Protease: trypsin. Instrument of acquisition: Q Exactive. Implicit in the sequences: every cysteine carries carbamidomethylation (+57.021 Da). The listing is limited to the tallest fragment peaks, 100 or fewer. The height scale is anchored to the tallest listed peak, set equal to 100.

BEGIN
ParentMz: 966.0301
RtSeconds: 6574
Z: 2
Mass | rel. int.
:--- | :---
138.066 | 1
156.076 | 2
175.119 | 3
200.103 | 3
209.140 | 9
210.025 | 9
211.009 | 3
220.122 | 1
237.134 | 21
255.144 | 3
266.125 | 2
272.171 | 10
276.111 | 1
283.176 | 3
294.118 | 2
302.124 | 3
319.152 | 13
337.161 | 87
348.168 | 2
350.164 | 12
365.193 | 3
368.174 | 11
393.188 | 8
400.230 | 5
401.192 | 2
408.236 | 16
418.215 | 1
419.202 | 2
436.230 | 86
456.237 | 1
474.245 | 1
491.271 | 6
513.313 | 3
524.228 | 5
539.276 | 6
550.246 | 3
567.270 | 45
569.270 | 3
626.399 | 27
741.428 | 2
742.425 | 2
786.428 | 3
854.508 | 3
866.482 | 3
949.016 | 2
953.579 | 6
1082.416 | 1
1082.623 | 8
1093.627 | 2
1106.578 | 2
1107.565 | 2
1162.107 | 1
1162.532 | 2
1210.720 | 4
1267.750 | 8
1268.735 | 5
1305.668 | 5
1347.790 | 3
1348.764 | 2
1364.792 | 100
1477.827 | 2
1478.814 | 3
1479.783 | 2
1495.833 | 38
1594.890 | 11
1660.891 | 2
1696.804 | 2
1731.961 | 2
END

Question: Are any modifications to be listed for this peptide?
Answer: No, none to report.

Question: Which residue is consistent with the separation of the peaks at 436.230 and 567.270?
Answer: The gap comes to 131.040. The residue that fits is methionine (M), residue mass 131.040.

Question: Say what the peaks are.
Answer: 175.119 -> y_1 +R; 272.171 -> y_2 +P; 400.230 -> y_3 +Q; 513.313 -> y_4 +I; 626.399 -> y_5 +L; 741.428 -> y_6 +D; 854.508 -> y_7 +L; 953.579 -> y_8 +V; 1082.623 -> y_9 +E; 1210.720 -> y_10 +K; 1267.750 -> y_11 +G; 1364.792 -> y_12 +P; 1495.833 -> y_13 +M; 1594.890 -> y_14 +V; 1731.961 -> y_15 +H; 866.482 -> y_15²⁺; 200.103 -> b_2 +AQ; 337.161 -> b_3 +H; 436.230 -> b_4 +V; 567.270 -> b_5 +M; 539.276 -> b_10²⁺; 1305.668 -> b_12 +LD; 255.144 -> y_2-NH3; 1477.827 -> y_13-H2O; 1478.814 -> y_13-NH3; 319.152 -> b_3-H2O; 418.215 -> b_4-H2O; 419.202 -> b_4-NH3; 550.246 -> b_5-NH3; 408.236 -> a_4; 209.140 -> internal-HV-CO; 237.134 -> internal-HV; 266.125 -> internal-QH; 283.176 -> internal-PGK; 365.193 -> internal-QHV; 368.174 -> internal-HVM

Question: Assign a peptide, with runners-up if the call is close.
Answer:
1. AQHVMPGKEVLDLIQPR (99%)

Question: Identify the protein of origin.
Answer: Peptidyl-prolyl cis-trans isomerase (LtaPh_2214200, A0A640KGD5, Leishmania tarentolae), residues 212 to 228.

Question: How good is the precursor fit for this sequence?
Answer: The calculated m/z comes out at 966.0302, for an error of -0.1 ppm.

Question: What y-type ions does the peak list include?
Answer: y1, y2, y3, y4, y5, y6, y7, y8, y9, y10, y11, y12, y13, y14 and y15.